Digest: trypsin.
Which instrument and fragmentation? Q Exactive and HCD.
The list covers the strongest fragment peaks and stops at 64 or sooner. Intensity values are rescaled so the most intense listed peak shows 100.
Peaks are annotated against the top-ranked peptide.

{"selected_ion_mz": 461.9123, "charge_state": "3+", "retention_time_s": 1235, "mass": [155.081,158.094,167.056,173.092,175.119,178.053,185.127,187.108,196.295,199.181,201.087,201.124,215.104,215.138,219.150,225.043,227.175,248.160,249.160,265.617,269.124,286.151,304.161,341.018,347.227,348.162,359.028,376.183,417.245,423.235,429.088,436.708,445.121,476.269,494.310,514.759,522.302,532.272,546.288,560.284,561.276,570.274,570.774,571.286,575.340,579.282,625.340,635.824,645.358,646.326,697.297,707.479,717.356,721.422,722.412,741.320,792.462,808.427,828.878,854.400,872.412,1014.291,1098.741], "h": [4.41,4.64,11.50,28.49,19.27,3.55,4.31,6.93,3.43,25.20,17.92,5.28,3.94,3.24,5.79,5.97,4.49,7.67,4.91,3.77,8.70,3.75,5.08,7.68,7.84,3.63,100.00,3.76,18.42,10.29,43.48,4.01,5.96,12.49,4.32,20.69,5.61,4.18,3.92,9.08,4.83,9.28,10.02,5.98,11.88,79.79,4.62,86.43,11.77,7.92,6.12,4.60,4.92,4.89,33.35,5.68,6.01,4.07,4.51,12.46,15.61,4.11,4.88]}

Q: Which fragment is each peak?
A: 158.094 [y1-NH3]; 175.119 [y1]; 199.181 [a2]; 227.175 [b2]; 286.151 [y2-H2O]; 304.161 [y2]; 417.245 [y3]; 436.708 [y7++]; 494.310 [b4-H2O]; 514.759 [y8++]; 532.272 [y4]; 570.274 [y9-H2O++]; 570.774 [y9-NH3++]; 579.282 [y9++]; 635.824 [y10++]; 854.400 [y7-H2O]; 872.412 [y7]

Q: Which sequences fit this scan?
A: LLERPENDLER
Probability correct: 0.99

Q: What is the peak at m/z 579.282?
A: That peak, m/z 579.282, is y9++: the last 9 residues (ERPENDLER), charge 2+.

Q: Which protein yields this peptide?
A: non-specific serine/threonine protein kinase (LOC104235216, A0A1U7X550, Nicotiana sylvestris), residues 159 to 169 (not unique: other genes encoding it, 4).

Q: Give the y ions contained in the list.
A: y1, y2, y3, y4, y7, y8, y9 and y10.

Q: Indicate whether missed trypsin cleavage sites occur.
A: Missed sites: 0.